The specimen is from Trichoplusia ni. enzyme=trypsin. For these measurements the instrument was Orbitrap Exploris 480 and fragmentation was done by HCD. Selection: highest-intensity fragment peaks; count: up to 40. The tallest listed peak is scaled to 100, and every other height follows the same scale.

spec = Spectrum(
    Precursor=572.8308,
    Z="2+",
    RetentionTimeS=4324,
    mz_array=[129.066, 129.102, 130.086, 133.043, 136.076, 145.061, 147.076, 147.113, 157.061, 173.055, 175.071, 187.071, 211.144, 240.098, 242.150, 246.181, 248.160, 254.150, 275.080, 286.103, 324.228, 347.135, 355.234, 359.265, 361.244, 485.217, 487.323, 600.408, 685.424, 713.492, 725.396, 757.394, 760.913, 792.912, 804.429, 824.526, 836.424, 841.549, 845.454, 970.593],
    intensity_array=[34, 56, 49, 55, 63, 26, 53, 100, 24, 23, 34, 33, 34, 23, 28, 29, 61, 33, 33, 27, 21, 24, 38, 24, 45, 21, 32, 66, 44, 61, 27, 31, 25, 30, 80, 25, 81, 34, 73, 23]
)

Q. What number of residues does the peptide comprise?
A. Number of residues: 10.

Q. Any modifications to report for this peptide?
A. No.

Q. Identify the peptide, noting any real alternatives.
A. {"SSEQLLQIVK": 0.99}

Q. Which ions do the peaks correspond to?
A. 147.113 [y1], 246.181 [y2], 359.265 [y3], 487.323 [y4], 600.408 [y5], 713.492 [y6], 841.549 [y7], 970.593 [y8], 175.071 [b2], 129.102 [y1-H2O], 130.086 [y1-NH3], 824.526 [y7-NH3], 157.061 [b2-H2O], 286.103 [b3-H2O], 147.076 [a2], 355.234 [int(QLL)]

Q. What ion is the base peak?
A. The annotation at m/z 147.113 is y1, which stands for the last residue (K), charge 1+.

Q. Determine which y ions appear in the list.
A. y1, y2, y3, y4, y5, y6, y7 and y8.

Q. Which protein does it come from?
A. Nucleoprotein TPR (LOC113495827, A0A7E5VQQ7), residues 1212 to 1221.

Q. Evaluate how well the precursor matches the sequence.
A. The calculated m/z comes out at 572.8322, for an error of -2.5 ppm.